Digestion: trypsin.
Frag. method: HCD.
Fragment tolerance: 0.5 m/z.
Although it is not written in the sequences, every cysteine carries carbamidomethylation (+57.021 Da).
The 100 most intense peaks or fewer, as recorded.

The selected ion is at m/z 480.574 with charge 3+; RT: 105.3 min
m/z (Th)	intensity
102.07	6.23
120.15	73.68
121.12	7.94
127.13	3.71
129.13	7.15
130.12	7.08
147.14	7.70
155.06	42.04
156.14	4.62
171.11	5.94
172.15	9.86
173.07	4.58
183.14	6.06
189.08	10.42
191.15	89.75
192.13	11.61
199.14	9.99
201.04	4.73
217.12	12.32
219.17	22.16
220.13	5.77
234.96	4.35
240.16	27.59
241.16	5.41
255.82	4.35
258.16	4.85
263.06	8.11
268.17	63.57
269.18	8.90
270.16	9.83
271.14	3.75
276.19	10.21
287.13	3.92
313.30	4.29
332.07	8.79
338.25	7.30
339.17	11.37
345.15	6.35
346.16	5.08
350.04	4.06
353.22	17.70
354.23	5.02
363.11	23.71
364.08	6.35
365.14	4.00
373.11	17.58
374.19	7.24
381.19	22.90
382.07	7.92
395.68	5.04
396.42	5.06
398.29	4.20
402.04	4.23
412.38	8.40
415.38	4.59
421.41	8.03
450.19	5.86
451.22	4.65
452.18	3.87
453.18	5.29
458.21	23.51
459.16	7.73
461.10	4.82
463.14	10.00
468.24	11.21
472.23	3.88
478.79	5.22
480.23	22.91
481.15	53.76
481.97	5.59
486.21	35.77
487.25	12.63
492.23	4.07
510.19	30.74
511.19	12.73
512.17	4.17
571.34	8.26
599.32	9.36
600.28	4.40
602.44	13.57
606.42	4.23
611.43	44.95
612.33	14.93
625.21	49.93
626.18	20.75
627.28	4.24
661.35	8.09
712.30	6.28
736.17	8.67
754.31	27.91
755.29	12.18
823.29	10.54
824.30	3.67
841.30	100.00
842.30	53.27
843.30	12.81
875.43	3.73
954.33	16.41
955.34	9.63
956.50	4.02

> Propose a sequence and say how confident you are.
{"AFPGIISEDFSEK": "near certain, 99%"}

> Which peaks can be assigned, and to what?
mz,ion
147.14,y1
276.19,y2
363.11,y3
510.19,y4
625.21,y5
754.31,y6
841.30,y7
421.41,y7^2+
954.33,y8
611.43,y11^2+
219.17,b2
373.11,b4
486.21,b5
599.32,b6
823.29,y7-18
602.44,y11-18^2+
201.04,b2-18
468.24,b5-18
191.15,a2
458.21,a5
120.15,Imm-F
364.08,y3 isotope
487.25,b5 isotope
511.19,y4 isotope
600.28,b6 isotope
626.18,y5 isotope
755.29,y6 isotope
842.30,y7 isotope
955.34,y8 isotope

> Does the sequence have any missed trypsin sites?
Missed sites: 0.

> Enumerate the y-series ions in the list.
y1, y2, y3, y4, y5, y6, y7, y8 and y11.